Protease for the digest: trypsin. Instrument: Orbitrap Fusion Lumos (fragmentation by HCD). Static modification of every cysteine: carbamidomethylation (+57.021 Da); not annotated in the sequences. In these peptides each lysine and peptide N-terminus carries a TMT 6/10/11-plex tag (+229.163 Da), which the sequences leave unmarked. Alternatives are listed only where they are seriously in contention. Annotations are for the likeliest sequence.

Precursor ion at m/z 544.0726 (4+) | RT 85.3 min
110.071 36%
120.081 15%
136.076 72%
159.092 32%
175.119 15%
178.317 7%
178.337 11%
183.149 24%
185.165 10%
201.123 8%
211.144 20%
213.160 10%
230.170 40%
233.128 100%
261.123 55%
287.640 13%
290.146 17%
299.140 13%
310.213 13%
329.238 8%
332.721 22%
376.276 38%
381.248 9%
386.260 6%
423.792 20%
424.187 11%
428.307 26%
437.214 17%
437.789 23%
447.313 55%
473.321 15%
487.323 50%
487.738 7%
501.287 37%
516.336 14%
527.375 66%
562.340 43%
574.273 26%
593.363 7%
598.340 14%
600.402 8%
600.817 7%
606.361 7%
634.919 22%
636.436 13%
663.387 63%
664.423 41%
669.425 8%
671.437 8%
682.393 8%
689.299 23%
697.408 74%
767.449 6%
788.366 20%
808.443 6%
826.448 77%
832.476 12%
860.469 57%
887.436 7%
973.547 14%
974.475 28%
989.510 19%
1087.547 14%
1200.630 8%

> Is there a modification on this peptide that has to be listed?
Yes, list deamidation on N16.

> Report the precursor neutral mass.
2172.261 Da, where the mass equals 4 times (m/z − 1.00728).

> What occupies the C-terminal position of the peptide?
It is arginine (R).

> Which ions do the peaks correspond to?
y1 +R 175.119, y2 +N[Deamidated] 290.146, y3 +F 437.214, y4 +H 574.273, y4(2+) 287.640, y5 +D 689.299, y6 +V 788.366, y7 +V 887.436, y8 +S 974.475, y8(2+) 487.738, y9 +L 1087.547, y10 +L 1200.630, y10(2+) 600.817, b1 +V 329.238, b2 +V 428.307, b3 +V 527.375, b4(2+) +H 332.721, b5(2+) +P 381.248, b6(2+) +L 437.789, b7(2+) +V 487.323, b9(2+) +LL 600.402, b10-H2O(2+) 634.919, PLV internal 310.213, imm H 110.071, imm F 120.081, tag ion 230.170

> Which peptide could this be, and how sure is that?
VVVHPLVLLSVVDHFN[Deamidated]R
P(correct): 0.98

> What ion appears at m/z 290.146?
m/z 290.146: y2, the last 2 residues (NR), charge 1+.

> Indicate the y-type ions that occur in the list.
y1, y2, y3, y4, y5, y6, y7, y8, y9 and y10.